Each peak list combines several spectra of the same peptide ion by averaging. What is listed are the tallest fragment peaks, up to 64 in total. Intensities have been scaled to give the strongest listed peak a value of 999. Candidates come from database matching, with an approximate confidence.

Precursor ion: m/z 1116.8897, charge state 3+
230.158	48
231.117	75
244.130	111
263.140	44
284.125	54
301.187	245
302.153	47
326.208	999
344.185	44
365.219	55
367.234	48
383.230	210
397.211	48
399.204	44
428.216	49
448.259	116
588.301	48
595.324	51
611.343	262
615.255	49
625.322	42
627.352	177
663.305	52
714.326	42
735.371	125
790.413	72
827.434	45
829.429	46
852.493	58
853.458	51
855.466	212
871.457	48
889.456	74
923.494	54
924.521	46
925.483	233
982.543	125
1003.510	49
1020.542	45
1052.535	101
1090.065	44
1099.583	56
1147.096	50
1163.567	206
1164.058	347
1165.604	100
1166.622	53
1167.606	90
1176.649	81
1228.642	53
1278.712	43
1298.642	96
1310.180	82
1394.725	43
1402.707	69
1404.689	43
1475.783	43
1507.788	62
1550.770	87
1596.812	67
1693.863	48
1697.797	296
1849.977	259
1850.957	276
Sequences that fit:
1. VMAENSVYYLSEIPGVNAIMFGHAHAVFPGK (prob. 0.90)
Calculated mass: 3347.6471 Da; Cleavages seen: 10 of 30; Protein match: 2',3'-cyclic-nucleotide 2'-phosphodiesterase/3'-nucleotidase (cpdB, P08331); Taxon: Escherichia coli
Peaks accounted for: 231.12 b2; 301.19 y3; 302.15 b3; 367.23 int(IPGV); 397.21 int(EIPG); 448.26 y4; 615.26 b6-NH3; 714.33 b7-NH3; 790.41 y15-NH3++; 925.48 y18++; 1003.51 y10-NH3; 1020.54 y10; 1090.07 y21++; 1167.61 y11; 1298.64 y12; 1394.73 y13-NH3; 1402.71 y26++; 1550.77 y29-H2O++; 1849.98 y18; 1850.96 y18 13C

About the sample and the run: Source species: Escherichia coli. Fragmentation by HCD.